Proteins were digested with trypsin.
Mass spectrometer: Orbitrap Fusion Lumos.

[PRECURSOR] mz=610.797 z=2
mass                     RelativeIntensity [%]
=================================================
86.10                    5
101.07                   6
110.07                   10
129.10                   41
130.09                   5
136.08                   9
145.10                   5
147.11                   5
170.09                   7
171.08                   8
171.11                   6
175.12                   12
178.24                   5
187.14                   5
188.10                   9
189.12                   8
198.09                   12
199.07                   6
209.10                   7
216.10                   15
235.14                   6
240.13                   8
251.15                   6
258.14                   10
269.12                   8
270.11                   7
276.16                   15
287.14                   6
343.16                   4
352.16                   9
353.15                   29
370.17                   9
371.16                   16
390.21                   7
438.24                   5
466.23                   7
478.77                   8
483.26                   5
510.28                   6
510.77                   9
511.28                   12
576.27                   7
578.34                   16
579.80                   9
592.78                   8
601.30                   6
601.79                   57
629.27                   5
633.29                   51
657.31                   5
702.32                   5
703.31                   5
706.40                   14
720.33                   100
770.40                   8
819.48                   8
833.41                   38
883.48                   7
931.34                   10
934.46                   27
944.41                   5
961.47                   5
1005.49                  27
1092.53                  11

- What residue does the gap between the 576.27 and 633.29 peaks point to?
  The gap comes to 57.02. The residue that fits is glycine (G), residue mass 57.02.

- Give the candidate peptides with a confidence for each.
  QSATLSGGESQR
Chance of being right: 99%

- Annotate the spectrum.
  720.33 y7, 601.79 parent-H2O²⁺, 633.29 y6, 833.41 y8, 934.46 y9, 1005.49 y10, 371.16 b4-NH3, 216.10 b2, 175.12 y1, 198.09 b2-H2O, 1092.53 y11, 258.14 int. LSG, 370.17 b4-H2O, 188.10 a2, 240.13 int. LSG-H2O, 269.12 b3-H2O, 576.27 y5, 270.11 b3-NH3, 390.21 y3, 199.07 b2-NH3, 101.07 a1, 287.14 b3, 483.26 b5-H2O, 703.31 y7-NH3, 86.10 immonium L/I, 702.32 y7-H2O
Likely interfering peptide: KAHLIM[Oxidation]PTHR (2+), giving 510.28 y4, 657.31 y5, 770.40 y6, 883.48 y7